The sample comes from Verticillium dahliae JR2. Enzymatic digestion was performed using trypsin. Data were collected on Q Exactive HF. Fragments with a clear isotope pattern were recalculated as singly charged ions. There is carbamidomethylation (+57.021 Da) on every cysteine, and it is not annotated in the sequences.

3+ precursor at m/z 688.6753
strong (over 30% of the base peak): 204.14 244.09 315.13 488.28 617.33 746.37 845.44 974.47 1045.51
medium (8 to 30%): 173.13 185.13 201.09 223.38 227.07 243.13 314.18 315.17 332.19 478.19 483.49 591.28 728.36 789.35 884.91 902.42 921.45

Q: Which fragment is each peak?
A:
204.14 y2 +GK
332.19 y3 +Q
488.28 y5 +GV
617.33 y6 +E
746.37 y7 +E
845.44 y8 +V
1045.51 y10 +AE
244.09 b2 +DQ
315.13 b3 +A
478.19 b4 +Y
591.28 b5 +I
314.18 y3-H2O
315.17 y3-NH3
728.36 y7-H2O
227.07 b2-NH3
902.42 b8-H2O
201.09 internal AE
243.13 internal IE

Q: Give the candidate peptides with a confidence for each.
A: DQAYIESLVAEVEEGVQGK
Match confidence: 99%

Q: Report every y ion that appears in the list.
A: y2, y3, y5, y6, y7, y8 and y10.

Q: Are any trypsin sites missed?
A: None.

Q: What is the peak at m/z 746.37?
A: The signal at m/z 746.37 is annotated y7: the last 7 residues (EEGVQGK), charge 1+.

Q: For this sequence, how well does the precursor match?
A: Using the theoretical m/z of 688.6759, one obtains an error of -0.9 ppm.